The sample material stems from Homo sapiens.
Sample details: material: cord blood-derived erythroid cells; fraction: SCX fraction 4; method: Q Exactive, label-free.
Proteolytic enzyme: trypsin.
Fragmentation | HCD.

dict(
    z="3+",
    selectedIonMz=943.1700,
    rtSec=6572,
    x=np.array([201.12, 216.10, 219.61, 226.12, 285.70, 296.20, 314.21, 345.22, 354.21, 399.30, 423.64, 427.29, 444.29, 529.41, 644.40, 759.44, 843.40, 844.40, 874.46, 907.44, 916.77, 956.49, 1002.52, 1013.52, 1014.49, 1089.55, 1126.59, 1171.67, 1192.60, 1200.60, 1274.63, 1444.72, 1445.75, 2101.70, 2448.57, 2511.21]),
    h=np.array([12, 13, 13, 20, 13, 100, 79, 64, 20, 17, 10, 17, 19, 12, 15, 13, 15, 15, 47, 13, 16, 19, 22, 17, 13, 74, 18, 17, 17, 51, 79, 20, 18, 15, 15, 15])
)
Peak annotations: 345.22 -> y3 +GLR | 444.29 -> y4 +V | 644.40 -> y6 +SI | 759.44 -> y7 +D | 874.46 -> y8 +D | 1002.52 -> y9 +Q | 1089.55 -> y10 +S | 1274.63 -> y12 +GQ | 1444.72 -> y14 +GI | 1200.60 -> y22^2 | 201.12 -> b2 +IS | 314.21 -> b3 +I | 427.29 -> b4 +L | 296.20 -> b3-H2O | 399.30 -> a4 | 216.10 -> internal QS | 226.12 -> internal PQ | 354.21 -> internal PQK
Top hit: ISILPQKPYNDIGIGQSQDDSIVGLR selected as M+1
Confidence in the match: 90%
Monoisotopic mass: 2825.4923 Da
Intensity explained: 72%
Cleavages seen: 12 of 25
Protein: Rap guanine nucleotide exchange factor 2 (RAPGEF2, Q9Y4G8)
Protein's organism: Homo sapiens